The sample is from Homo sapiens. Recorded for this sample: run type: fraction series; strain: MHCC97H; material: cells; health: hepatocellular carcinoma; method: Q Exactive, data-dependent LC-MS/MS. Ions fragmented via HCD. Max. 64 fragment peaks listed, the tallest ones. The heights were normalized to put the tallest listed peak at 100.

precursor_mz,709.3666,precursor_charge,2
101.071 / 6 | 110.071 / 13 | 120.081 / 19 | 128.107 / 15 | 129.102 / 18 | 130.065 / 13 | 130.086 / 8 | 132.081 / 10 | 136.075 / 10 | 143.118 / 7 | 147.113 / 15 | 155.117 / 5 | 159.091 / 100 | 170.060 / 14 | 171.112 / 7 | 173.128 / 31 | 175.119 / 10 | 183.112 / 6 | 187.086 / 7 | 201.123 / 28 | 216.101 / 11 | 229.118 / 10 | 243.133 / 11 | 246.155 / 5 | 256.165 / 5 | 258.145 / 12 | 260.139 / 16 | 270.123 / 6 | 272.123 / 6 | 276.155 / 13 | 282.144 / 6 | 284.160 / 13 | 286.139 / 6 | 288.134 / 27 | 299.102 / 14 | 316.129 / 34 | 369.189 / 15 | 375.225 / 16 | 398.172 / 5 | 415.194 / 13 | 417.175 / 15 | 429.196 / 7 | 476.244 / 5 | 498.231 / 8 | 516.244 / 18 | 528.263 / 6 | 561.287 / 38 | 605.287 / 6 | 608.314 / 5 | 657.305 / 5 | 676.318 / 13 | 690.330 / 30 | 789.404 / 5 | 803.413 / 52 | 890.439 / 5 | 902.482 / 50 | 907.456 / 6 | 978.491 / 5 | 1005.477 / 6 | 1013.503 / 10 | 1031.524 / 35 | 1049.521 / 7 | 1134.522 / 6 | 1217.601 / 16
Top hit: VTWEVLEGEVEK
Confidence: confident
Other candidates: none close
Modifications: none | Precursor error: +3.5 ppm | Matched intensity: 69% | Organism: Homo sapiens | Neutral mass: 1416.719 Da
Explained peaks: 129.102 -> y1-H2O, 130.086 -> y1-NH3, 147.113 -> y1, 159.091 -> immonium W, 173.128 -> a2, 183.112 -> b2-H2O, 201.123 -> b2, 229.118 -> int(EV), 243.133 -> int(LE), 258.145 -> y2-H2O, 260.139 -> int(TW-CO), 270.123 -> int(TW-H2O), 276.155 -> y2, 286.139 -> int(GEV), 288.134 -> int(TW), 316.129 -> int(WE), 369.189 -> b3-H2O, 375.225 -> y3, 415.194 -> int(WEV), 417.175 -> int(TWE), 429.196 -> int(LEGE), 498.231 -> b4-H2O, 516.244 -> b4, 561.287 -> y5, 690.330 -> y6, 803.413 -> y7, 902.482 -> y8, 1031.524 -> y9, 1217.601 -> y10